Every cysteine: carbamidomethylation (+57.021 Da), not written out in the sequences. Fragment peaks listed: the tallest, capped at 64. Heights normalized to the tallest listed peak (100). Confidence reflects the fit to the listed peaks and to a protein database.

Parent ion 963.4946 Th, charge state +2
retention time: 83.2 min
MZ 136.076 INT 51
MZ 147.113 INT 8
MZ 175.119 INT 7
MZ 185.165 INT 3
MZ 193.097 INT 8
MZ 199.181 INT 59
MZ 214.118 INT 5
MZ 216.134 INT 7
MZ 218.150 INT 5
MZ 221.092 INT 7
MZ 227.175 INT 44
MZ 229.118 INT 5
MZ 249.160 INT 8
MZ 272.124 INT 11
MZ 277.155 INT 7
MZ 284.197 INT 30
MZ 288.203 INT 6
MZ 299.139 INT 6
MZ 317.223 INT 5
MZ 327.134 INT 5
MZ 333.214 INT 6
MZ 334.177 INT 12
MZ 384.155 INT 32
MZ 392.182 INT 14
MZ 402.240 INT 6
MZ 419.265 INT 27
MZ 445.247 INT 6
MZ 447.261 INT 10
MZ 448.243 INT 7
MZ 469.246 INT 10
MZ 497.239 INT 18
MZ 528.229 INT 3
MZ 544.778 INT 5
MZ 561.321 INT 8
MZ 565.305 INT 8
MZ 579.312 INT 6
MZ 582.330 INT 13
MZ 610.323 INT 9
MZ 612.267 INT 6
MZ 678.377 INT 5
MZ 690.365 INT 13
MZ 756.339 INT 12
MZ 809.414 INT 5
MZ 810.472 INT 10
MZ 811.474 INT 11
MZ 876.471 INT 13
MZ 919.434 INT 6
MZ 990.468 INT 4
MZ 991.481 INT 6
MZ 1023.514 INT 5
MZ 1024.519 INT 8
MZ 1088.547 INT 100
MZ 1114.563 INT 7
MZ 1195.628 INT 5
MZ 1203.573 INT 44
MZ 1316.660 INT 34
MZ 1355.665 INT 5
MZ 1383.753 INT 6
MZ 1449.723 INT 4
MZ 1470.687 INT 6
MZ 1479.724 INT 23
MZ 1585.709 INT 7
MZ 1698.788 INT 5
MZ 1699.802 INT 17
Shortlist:
1. LIGYYLDPDSVELDSVK [firm, 99%]
PTMs: none
Formula: C88H136N18O30
Calculated mass: 1924.9670 Da
Source protein: FAD-binding monooxygenase, PheA/TfdB family (MXAN_3533, Q1D6J6)
Residues: 249-265
Precursor neutral mass: 1924.975 Da
Order taken from the database: P8-D9, S10-V11, S15-V16
Peak labels: 1088.547 [y10] | 199.181 [a2] | 136.076 [imm. Y] | 1203.573 [y11] | 227.175 [b2] | 1316.660 [y12] | 384.155 [int. GYY] | 284.197 [b3] | 419.265 [a4] | 1479.724 [y13] | 497.239 [int. IGYY] | 1699.802 [y15] | 392.182 [int. YLD] | 690.365 [y6] | 582.330 [a5] | 876.471 [y8] | 334.177 [int. IGY] | 447.261 [b4] | 610.323 [b5] | 561.321 [y5] | 147.113 [y1] | 193.097 [int. GY-28] | 249.160 [int. YL-28] | 221.092 [int. GY] | 448.243 [y4] | 277.155 [int. YL] | 299.139 [int. YY-28] | 333.214 [y3] | 229.118 [int. LD] | 327.134 [int. YY] | 544.778 [y10(2+)] | 528.229 [int. PDSVE]

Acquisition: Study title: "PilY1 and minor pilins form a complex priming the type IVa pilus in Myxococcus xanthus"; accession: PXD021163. Sample species: Myxococcus xanthus DK 1622. Sample conditions: strain: DK1622 derivative. Peptides were generated by digestion with trypsin. The instrument used was Q Exactive.